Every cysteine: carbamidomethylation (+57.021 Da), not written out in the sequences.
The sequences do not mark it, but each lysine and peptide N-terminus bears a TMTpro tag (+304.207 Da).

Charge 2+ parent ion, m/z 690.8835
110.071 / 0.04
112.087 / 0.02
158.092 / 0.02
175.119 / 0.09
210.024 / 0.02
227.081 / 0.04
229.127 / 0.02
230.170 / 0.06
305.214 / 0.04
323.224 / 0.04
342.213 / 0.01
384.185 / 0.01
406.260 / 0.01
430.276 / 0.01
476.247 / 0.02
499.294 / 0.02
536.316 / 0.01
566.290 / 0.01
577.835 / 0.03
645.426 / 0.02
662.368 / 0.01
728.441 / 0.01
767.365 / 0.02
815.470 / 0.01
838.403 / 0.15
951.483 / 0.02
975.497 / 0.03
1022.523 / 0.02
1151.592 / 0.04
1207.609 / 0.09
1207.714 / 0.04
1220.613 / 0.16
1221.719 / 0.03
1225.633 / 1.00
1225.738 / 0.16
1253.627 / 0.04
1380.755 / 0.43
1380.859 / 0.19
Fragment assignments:
- 175.12: y1 +R
- 430.28: y4 +ALA
- 728.44: y7 +NAL
- 815.47: y8 +S
- 975.50: y9 +C
- 406.26: b1 +T
- 566.29: b2 +C
- 767.37: b4 +SN
- 838.40: b5 +A
- 951.48: b6 +L
- 1022.52: b7 +A
- 158.09: y1-NH3
- 229.13: y2-NH3
- 342.21: y3-NH3
- 1380.76: precursor
- 112.09: Imm-R-NH3
- 305.21: whole tag
Peptide candidates:
1. TCSNALALAR: high, 90%
Modifications: only the fixed ones
Molecular formula: C51[13C]7H102N16[15N]2O18S
Theoretical neutral mass: 1379.7516 Da
Explained intensity: 31%
Order taken from the database: L8-A9

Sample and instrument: Digestion: trypsin. Measurements were performed with Orbitrap Exploris 480 as the instrument. Peaks come from MaxQuant's processed lists, in which most multiply charged fragments are given as 1+.